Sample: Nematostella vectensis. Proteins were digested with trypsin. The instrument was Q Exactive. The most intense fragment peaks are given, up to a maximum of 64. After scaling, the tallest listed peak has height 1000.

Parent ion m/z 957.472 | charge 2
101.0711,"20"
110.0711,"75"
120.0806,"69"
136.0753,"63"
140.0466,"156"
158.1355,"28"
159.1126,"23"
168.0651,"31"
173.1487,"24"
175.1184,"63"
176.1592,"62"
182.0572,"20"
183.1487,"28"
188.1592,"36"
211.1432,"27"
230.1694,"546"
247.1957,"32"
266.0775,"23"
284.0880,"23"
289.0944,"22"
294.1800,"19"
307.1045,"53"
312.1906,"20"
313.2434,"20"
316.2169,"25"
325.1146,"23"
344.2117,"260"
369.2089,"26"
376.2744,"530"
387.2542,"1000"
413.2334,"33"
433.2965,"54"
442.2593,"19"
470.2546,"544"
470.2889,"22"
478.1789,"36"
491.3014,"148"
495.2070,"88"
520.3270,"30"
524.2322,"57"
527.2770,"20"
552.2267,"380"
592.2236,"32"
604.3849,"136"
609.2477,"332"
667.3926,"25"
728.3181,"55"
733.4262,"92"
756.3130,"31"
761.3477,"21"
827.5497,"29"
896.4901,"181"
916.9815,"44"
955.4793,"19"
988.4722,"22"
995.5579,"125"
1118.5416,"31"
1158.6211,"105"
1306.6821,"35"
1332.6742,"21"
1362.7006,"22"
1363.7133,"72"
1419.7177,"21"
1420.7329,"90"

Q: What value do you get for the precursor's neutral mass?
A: Mass (neutral) 1912.929 Da, computed as (m/z − 1.00728) × 2.

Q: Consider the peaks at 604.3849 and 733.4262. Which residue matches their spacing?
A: The step is 129.0413; glutamate (E) has residue mass 129.0426 and matches it.

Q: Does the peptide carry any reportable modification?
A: Reportable modification: yes; a TMT 6/10/11-plex tag on the N-terminus, trioxidation on C2 and a TMT 6/10/11-plex tag on K12.

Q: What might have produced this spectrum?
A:
1) (+229.16)-NC(+47.98)GGFYVYELDK(+229.16) (90%)

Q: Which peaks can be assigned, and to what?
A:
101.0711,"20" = ?
110.0711,"75" = ?
120.0806,"69" = immonium F
136.0753,"63" = immonium Y
140.0466,"156" = ?
158.1355,"28" = ?
159.1126,"23" = ?
168.0651,"31" = ?
173.1487,"24" = ?
175.1184,"63" = ?
176.1592,"62" = ?
182.0572,"20" = ?
183.1487,"28" = ?
188.1592,"36" = ?
211.1432,"27" = ?
230.1694,"546" = tag ion
247.1957,"32" = ?
266.0775,"23" = ?
284.0880,"23" = ?
289.0944,"22" = ?
294.1800,"19" = ?
307.1045,"53" = ?
312.1906,"20" = ?
313.2434,"20" = ?
316.2169,"25" = a(1)
325.1146,"23" = ?
344.2117,"260" = b(1)
369.2089,"26" = ?
376.2744,"530" = y(1)
387.2542,"1000" = ?
413.2334,"33" = ?
433.2965,"54" = ?
442.2593,"19" = ?
470.2546,"544" = ?
470.2889,"22" = ?
478.1789,"36" = b(2)-NH3
491.3014,"148" = y(2)
495.2070,"88" = b(2)
520.3270,"30" = ?
524.2322,"57" = a(3)
527.2770,"20" = ?
552.2267,"380" = b(3)
592.2236,"32" = b(4)-NH3
604.3849,"136" = y(3)
609.2477,"332" = b(4)
667.3926,"25" = ?
728.3181,"55" = a(5)
733.4262,"92" = y(4)
756.3130,"31" = b(5)
761.3477,"21" = ?
827.5497,"29" = ?
896.4901,"181" = y(5)
916.9815,"44" = ?
955.4793,"19" = ?
988.4722,"22" = ?
995.5579,"125" = y(6)
1118.5416,"31" = ?
1158.6211,"105" = y(7)
1306.6821,"35" = ?
1332.6742,"21" = ?
1362.7006,"22" = y(9)
1363.7133,"72" = ?
1419.7177,"21" = ?
1420.7329,"90" = ?

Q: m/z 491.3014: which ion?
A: Assignment for m/z 491.3014: y(2), i.e. the last 2 residues (DK), charge 1+.

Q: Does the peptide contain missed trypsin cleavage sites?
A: The peptide contains none.

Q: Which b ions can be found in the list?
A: b1, b2, b3, b4 and b5.